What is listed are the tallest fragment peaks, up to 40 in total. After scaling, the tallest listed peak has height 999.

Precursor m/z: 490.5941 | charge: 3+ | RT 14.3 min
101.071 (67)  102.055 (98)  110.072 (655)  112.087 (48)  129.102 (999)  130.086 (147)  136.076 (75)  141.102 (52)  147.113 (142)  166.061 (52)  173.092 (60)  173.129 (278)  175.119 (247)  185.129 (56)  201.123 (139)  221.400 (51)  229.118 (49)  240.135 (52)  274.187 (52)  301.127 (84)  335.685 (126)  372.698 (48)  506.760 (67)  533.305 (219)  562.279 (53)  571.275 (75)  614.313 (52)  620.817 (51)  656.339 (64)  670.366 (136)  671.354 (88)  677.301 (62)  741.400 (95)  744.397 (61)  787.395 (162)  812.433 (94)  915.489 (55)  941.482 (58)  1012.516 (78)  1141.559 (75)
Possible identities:
1. KTVEAEAAHGTVTR | very strong, 99%
Mods: none
Calculated monoisotopic mass: 1468.7634 Da
Precursor error: -2.0 ppm
Intensity explained: 50%
Bond coverage: 9 of 13
Source protein: Isocitrate dehydrogenase [NADP] cytoplasmic (IDH1, O75874)
Position in protein: 301-314
Order not shown by the fragments: K1-T2, G10-T13
Interpreted peaks:
101.071 (67)(unknown)  102.055 (98)(imm. E)  110.072 (655)(imm. H)  112.087 (48)(imm. R-NH3)  129.102 (999)(unknown)  130.086 (147)(unknown)  136.076 (75)(unknown)  141.102 (52)(unknown)  147.113 (142)(unknown)  166.061 (52)(unknown)  173.092 (60)(unknown)  173.129 (278)(int TV-CO)  175.119 (247)(y1)  185.129 (56)(unknown)  201.123 (139)(int TV)  221.400 (51)(unknown)  229.118 (49)(int VE)  240.135 (52)(unknown)  274.187 (52)(unknown)  301.127 (84)(unknown)  335.685 (126)(y6++)  372.698 (48)(unknown)  506.760 (67)(y10++)  533.305 (219)(y5)  562.279 (53)(y11-H2O++)  571.275 (75)(unknown)  614.313 (52)(unknown)  620.817 (51)(y12++)  656.339 (64)(unknown)  670.366 (136)(y6)  671.354 (88)(unknown)  677.301 (62)(unknown)  741.400 (95)(y7)  744.397 (61)(unknown)  787.395 (162)(unknown)  812.433 (94)(y8)  915.489 (55)(unknown)  941.482 (58)(y9)  1012.516 (78)(y10)  1141.559 (75)(y11)

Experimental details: The sample was prepared from Homo sapiens. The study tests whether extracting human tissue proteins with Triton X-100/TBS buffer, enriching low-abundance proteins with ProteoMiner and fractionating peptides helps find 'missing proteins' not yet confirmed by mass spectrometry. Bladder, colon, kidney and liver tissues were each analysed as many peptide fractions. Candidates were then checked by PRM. Fragmentation: HCD.